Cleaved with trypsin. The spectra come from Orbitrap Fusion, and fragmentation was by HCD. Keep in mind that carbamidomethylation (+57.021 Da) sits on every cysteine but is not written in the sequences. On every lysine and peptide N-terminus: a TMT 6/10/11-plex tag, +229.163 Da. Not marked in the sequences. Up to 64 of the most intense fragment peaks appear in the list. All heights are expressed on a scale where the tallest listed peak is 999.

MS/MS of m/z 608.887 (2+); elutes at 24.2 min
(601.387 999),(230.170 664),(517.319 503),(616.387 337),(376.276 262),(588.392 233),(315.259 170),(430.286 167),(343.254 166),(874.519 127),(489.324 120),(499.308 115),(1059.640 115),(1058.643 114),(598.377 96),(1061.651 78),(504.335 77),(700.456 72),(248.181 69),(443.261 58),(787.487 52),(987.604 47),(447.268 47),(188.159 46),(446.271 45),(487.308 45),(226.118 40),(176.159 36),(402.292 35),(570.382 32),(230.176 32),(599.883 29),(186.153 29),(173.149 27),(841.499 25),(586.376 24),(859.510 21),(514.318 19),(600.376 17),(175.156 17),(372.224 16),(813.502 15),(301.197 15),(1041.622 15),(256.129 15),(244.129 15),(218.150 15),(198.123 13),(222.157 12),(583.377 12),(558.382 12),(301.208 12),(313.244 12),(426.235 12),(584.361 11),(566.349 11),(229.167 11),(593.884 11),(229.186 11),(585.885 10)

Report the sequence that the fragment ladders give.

From precursor m/z 608.887 and charge 2+, the neutral mass comes to 1215.759 Da.

From a start of water plus a proton (19.018), the y ions read from the C-terminal end:
y1 376.276: +357.258 = K(+229.16)
y2 504.335: +128.059 = Q
y3 601.387: +97.052 = P
y4 700.456: +99.069 = V
y5 787.487: +87.031 = S
y6 874.519: +87.032 = S
Step from the final y ion to the whole peptide (MH+): 342.25 = L/I with the terminal +229.16

b series, N-terminal end first, starting from the mass of a proton (1.007):
b1 343.254: +342.247 = L/I with the terminal +229.16
b2 430.286: +87.032 = S
b3 517.319: +87.033 = S
b4 616.387: +99.068 = V
b6 841.499: +225.112 = a mass that would fit P + Q
MH+ less water exceeds the last b ion by 357.26, corresponding to K(+229.16)

The spectrum is assigned to LSSVPQK, calculated mass 1215.759 Da. The masses do not tell L from I, so that choice is not read from the ladders.

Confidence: firm, 99%
Annotation: y1 +K at 376.276, y2 +Q at 504.335, y3 +P at 601.387, y4 +V at 700.456, y5 +S at 787.487, y6 +S at 874.519, b1 +L at 343.254, b2 +S at 430.286, b3 +S at 517.319, b4 +V at 616.387, b6 +PQ at 841.499, y2-NH3 at 487.308, y3-H2O at 583.377, y3-NH3 at 584.361, b3-H2O at 499.308, b4-H2O at 598.377, a1 at 315.259, a2 at 402.292, a3 at 489.324, a4 at 588.392, a6 at 813.502, precursor-H2O 2+ at 599.883, precursor-NH3 2+ at 600.376, internal PQ-CO at 198.123, internal PQ at 226.118, cleaved tag at 230.170